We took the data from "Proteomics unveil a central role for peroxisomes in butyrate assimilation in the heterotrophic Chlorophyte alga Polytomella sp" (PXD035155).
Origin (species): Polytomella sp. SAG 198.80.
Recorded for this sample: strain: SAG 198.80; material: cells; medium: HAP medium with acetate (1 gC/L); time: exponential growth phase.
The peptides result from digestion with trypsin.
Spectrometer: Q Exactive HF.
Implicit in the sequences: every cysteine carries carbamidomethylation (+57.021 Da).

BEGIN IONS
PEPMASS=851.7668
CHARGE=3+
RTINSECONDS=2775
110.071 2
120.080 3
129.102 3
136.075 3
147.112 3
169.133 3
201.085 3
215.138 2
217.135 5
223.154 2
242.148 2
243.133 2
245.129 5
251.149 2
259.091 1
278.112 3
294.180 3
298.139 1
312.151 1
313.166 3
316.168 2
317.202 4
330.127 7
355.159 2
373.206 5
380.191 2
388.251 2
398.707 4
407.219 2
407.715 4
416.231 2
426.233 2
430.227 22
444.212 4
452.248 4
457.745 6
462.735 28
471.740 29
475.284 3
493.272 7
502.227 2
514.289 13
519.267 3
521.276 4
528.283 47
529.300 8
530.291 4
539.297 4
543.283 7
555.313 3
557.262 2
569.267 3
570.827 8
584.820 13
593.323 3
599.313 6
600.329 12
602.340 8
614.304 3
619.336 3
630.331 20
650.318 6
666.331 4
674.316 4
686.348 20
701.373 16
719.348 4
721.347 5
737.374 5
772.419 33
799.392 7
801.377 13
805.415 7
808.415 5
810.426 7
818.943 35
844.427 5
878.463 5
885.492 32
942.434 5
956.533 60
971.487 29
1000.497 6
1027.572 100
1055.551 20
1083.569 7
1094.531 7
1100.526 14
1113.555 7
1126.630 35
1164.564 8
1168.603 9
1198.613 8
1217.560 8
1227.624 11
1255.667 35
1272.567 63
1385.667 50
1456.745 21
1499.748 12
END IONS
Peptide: HIELHPSQLLLGDEGIDSFGTFK
Estimated confidence: confident
Modified residues: none; Theoretical neutral mass: 2552.2911 Da; Precursor mass error: -4.9 ppm; Intensity explained: 37%; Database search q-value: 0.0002; Protein match: Large ribosomal subunit protein bL9c (PPAR00522_LOCUS12098, A0A7S0V342); Neutral mass: 2552.279 Da; Stretches of unproven order: H1-I2, P6-S7, G12-D13, G15-I16, G20-T21
Fragment assignments: 110.071 is imm. H; 120.080 is imm. F; 129.102 is y1-H2O; 147.112 is y1; 223.154 is a2; 251.149 is b2; 294.180 is y2; 380.191 is b3; 398.707 is b7-H2O 2+; 407.715 is b7 2+; 426.233 is internal PSQL; 452.248 is y4; 462.735 is b8-H2O 2+; 471.740 is b8 2+; 493.272 is b4; 528.283 is b9 2+; 584.820 is b10 2+; 599.313 is y5; 602.340 is a5; 630.331 is b5; 686.348 is y6; 801.377 is y7; 971.487 is y9; 1055.551 is b9; 1100.526 is y10; 1272.567 is y12; 1385.667 is y13